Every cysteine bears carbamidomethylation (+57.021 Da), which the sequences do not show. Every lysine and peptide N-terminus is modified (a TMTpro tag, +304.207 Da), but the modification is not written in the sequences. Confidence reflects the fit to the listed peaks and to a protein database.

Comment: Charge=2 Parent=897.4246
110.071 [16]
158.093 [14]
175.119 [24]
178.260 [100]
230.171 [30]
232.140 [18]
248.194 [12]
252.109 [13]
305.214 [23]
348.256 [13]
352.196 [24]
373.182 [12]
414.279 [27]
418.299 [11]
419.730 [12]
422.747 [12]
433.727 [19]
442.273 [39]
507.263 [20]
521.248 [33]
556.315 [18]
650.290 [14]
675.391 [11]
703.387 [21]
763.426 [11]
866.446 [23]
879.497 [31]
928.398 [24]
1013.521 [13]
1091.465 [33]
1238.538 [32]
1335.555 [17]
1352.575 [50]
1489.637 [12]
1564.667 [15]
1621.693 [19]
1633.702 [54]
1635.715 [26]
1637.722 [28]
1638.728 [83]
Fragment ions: 175.119 (y1 +R) | 521.248 (y4 +MNT) | 650.290 (y5 +E) | 928.398 (y7 +FM) | 1091.465 (y8 +Y) | 1238.538 (y9 +F) | 1352.575 (y10 +N) | 442.273 (b1 +H) | 556.315 (b2 +N) | 703.387 (b3 +F) | 866.446 (b4 +Y) | 1013.521 (b5 +F) | 507.263 (b5^2) | 158.093 (y1-17) | 373.182 (y3-17) | 1335.555 (y10-17) | 414.279 (a1) | 675.391 (a3) | 110.071 (imm(H)) | 305.214 (cleaved tag)
Likeliest peptide: HNFYFMEMNTR (confident, 99%)
PTMs: only the fixed ones; Elemental formula: C74[13C]7H117N19[15N]2O21S2; Mass error: -0.2 ppm; Share of listed intensity explained: 46%; Bond coverage: 8 of 10; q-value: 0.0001; Protein match: Methylcrotonoyl-CoA carboxylase subunit alpha, mitochondrial (Mccc1, Q99MR8); Residues: 325-335

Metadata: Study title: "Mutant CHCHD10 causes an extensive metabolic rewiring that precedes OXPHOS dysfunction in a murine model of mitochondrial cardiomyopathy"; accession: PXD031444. The sample originates from Mus musculus. Recorded for this sample: material: heart. Proteins were cut into peptides with trypsin. Instrument: Orbitrap Fusion Lumos; fragmentation: HCD.